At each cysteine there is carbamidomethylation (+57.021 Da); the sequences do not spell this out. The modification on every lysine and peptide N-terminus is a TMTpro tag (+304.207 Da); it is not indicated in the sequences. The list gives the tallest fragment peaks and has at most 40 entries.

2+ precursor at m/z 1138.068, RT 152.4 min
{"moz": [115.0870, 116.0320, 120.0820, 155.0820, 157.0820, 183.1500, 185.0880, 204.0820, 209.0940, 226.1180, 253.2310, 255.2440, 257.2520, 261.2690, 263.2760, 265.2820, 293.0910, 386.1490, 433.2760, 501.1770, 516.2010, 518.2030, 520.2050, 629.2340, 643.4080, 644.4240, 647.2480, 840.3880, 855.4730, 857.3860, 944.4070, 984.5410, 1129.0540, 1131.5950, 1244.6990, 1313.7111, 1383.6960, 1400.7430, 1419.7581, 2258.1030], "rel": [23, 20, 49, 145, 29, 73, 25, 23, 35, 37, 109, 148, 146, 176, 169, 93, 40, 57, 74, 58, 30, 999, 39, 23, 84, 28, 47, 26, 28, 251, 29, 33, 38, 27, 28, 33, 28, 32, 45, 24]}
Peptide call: QPLPDEFLSSPLEPGACN
Certainty: 99%
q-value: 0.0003
Neutral mass: 2274.121 Da
Cleavage: one end was not made by the enzyme
Order not fixed by the main ion series: P2-L3, P4-D5, P11-L12, P14-A16, C17-N18
Fragment ions:
- 293.0910: y2 +CN
- 518.2030: y5 +PGA
- 647.2480: y6 +E
- 857.3860: y8 +PL
- 944.4070: y9 +S
- 433.2760: b1 +Q
- 643.4080: b3 +PL
- 855.4730: b5 +PD
- 984.5410: b6 +E
- 1131.5950: b7 +F
- 1244.6990: b8 +L
- 116.0320: y1-NH3
- 501.1770: y5-NH3
- 629.2340: y6-H2O
- 1313.7111: b9-H2O
- 1400.7430: b10-H2O
- 1129.0540: p-H2O 2+
- 155.0820: int(PG)
- 226.1180: int(PGA)
- 386.1490: int(PGAC)
- 120.0820: immonium F

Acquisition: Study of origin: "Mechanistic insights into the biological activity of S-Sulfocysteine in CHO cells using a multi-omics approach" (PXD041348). organism=Cricetulus griseus. Proteolysis: trypsin. The mass spectrometer was timsTOF Pro.